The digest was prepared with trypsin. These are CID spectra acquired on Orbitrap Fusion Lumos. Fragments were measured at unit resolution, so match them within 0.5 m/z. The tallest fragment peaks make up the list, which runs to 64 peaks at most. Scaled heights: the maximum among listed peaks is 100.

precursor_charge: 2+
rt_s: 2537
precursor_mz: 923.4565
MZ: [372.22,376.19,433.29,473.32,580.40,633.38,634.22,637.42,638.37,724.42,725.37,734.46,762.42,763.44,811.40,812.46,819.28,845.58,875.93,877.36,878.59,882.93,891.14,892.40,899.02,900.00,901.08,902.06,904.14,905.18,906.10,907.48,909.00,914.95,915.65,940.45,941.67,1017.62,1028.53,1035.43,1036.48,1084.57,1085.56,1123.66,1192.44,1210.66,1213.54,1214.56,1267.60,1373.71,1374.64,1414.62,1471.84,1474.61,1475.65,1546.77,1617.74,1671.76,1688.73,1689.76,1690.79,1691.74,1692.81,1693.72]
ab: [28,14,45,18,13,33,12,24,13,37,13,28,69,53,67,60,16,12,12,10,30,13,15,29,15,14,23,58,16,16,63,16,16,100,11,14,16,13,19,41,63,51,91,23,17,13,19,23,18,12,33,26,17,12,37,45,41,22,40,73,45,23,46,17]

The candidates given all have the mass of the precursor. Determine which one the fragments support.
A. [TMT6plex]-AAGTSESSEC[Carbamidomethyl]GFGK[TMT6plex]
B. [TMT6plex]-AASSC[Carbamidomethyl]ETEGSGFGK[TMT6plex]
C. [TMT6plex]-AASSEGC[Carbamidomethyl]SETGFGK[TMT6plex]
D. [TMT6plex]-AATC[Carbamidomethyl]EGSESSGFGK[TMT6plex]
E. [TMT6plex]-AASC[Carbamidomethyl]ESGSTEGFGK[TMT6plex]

D, that is, [TMT6plex]-AATC[Carbamidomethyl]EGSESSGFGK[TMT6plex].

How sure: 0.99
Fragment ions: 372.22 -> b2, 376.19 -> y1, 433.29 -> y2, 473.32 -> b3, 580.40 -> y3, 633.38 -> b4, 634.22 -> b4 isotope, 637.42 -> y4, 638.37 -> y4 isotope, 724.42 -> y5, 725.37 -> y5 isotope, 734.46 -> a5, 762.42 -> b5, 811.40 -> y6, 819.28 -> b6, 940.45 -> y7, 1035.43 -> b8, 1084.57 -> y9, 1213.54 -> y10, 1373.71 -> y11, 1474.61 -> y12